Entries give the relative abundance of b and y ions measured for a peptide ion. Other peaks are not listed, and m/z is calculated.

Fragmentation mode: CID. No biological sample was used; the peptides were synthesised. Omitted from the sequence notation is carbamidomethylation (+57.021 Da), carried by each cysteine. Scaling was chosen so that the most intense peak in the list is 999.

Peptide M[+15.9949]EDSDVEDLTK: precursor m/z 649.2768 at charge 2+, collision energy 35
248.160 95 y2
277.085 166 b2
361.245 119 y3
392.112 190 b3
476.271 321 y4
479.144 107 b4
511.238 24 y9++
575.759 119 y10++
594.171 143 b5
605.314 595 y5
693.240 131 b6
704.383 369 y6
819.409 309 y7
822.282 119 b7
906.441 630 y8
937.309 83 b8
1021.468 999 y9
1050.393 95 b9
1150.511 107 y10
1151.441 107 b10

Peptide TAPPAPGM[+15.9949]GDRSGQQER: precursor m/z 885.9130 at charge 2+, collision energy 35
304.162 13 y2
432.220 13 y3
438.235 27 b5
516.745 27 y9++
560.279 27 y4
577.767 27 b12++
590.262 13 y10++
617.300 93 y5
618.773 40 y11++
667.299 120 y12++
670.307 27 b14++
704.332 293 y6
739.344 666 b8
751.344 53 y14++
796.366 27 b9
799.871 999 y15++
835.389 80 y16++
860.433 879 y7
911.393 107 b10
975.460 27 y8
1032.482 27 y9
1067.494 93 b11
1154.526 27 b12
1467.665 13 b15
1501.681 13 y14
1596.707 173 b16
1598.734 13 y15

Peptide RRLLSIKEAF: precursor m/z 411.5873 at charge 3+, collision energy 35
157.108 24 b2++
166.086 481 y1
237.123 156 y2
304.176 24 y5++
313.708 205 b5++
347.692 361 y6++
370.250 205 b6++
426.294 193 b3
434.298 843 b7++
460.776 24 y8++
494.261 36 y4
498.819 614 b8++
534.338 999 b9++
607.345 24 y5
694.377 36 y6
739.494 12 b6

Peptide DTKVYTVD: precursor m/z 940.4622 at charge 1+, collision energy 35
345.177 30 b3
444.245 130 b4
596.293 30 y5
607.309 210 b5
708.356 300 b6
724.388 70 y6
807.425 999 b7
825.435 330 y7

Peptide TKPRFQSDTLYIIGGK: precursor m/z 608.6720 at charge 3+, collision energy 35
230.150 30 b2
480.749 10 b8++
487.324 10 y5
587.814 30 b10++
597.822 10 y11++
650.387 30 y6
669.346 10 b11++
763.471 20 y7
782.430 10 b13++
797.933 999 y14++
864.519 20 y8

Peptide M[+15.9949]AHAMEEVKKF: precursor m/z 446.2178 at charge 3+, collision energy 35
166.086 105 y1
219.080 53 b2
261.176 333 y4++
294.181 70 y2
325.697 123 y5++
344.133 53 b6++
356.139 70 b3
390.219 35 y6++
408.654 53 b7++
422.276 158 y3
427.176 53 b4
455.739 18 y7++
491.257 245 y8++
521.345 88 y4
522.236 35 b9++
558.216 53 b5
559.787 789 y9++
586.284 245 b10++
595.305 999 y10++
650.387 70 y5
687.259 140 b6
779.430 35 y6
816.302 123 b7
915.370 35 b8
1043.465 18 b9

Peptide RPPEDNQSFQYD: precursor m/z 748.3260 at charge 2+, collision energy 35
297.108 90 y2
425.167 30 y3
480.257 10 b4
536.246 50 b9++
572.235 40 y4
595.283 40 b5
600.276 210 b10++
659.267 40 y5
681.807 999 b11++
709.326 30 b6
837.385 90 b7
901.369 20 y7
924.417 80 b8
1071.485 200 b9
1199.544 260 b10
1242.491 10 y10